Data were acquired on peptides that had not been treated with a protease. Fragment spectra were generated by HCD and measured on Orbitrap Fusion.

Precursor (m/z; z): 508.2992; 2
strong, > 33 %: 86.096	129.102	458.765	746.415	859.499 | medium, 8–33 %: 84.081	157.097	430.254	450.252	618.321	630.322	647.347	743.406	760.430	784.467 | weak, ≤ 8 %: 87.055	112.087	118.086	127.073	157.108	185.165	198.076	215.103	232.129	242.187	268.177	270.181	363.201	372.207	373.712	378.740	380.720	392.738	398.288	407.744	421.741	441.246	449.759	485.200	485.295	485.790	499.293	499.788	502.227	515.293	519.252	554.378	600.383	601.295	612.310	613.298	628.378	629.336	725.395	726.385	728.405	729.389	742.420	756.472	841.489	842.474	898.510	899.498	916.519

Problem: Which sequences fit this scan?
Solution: GVIKRTENV [99%]

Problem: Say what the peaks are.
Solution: 84.081 (Imm-K-NH3) | 86.096 (Imm-L/I) | 87.055 (Imm-N) | 112.087 (Imm-R-NH3) | 118.086 (y1) | 129.102 (a2) | 157.097 (b2) | 215.103 (y2-NH3) | 232.129 (y2) | 242.187 (a3) | 270.181 (b3) | 373.712 (y6(2+)) | 392.738 (b7(2+)) | 398.288 (int IKR) | 421.741 (y7-NH3(2+)) | 430.254 (y7(2+)) | 441.246 (b8-NH3(2+)) | 449.759 (b8(2+)) | 499.293 (parent-H2O(2+)) | 499.788 (parent-NH3(2+)) | 515.293 (int KRTE) | 554.378 (b5) | 601.295 (y5-NH3) | 618.321 (y5) | 728.405 (y6-H2O) | 729.389 (y6-NH3) | 746.415 (y6) | 756.472 (a7) | 784.467 (b7) | 841.489 (y7-H2O) | 842.474 (y7-NH3) | 859.499 (y7) | 898.510 (b8)